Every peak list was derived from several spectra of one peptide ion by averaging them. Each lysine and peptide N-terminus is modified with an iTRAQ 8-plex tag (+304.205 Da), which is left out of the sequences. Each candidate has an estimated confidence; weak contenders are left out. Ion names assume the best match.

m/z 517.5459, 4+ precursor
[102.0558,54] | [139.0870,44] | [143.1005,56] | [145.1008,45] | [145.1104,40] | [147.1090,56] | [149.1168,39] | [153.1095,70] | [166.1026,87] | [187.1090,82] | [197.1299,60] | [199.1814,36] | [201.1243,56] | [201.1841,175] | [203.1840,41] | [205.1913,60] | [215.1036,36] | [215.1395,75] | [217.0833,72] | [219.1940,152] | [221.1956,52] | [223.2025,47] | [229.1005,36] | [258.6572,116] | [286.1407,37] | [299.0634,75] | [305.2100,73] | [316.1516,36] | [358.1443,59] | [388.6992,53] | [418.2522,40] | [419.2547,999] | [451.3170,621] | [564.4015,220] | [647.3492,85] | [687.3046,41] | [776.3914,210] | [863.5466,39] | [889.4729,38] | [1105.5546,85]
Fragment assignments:
mz,ion
102.06,imm(E)
187.11,int. DV-CO
197.13,int. LT-H2O
215.10,int. DV
215.14,int. LT
217.08,int. TD
229.10,int. PM
286.14,int. DVA
305.21,intact tag
316.15,int. TDV
358.14,int. PME
419.25,b1
451.32,y1
564.40,y2
647.35,b3
687.30,int. PMELTD
776.39,b4
863.55,y5
889.47,b5
1105.55,b7
Possible sequences:
1) NPMELTDVADLLK 0.99
Modifications: only the fixed ones; Chemical formula: C77[13C]14H155N21[15N]2O28S; Calculated monoisotopic mass: 2066.1543 Da; Protein: Aspartate--tRNA ligase (aspS, P21889); Position in protein: 288-300; Residues whose order the peaks leave open: P2-M3, T6-D7, A9-L11

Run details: The biological source of the sample is Escherichia coli. Fragmentation was done with HCD.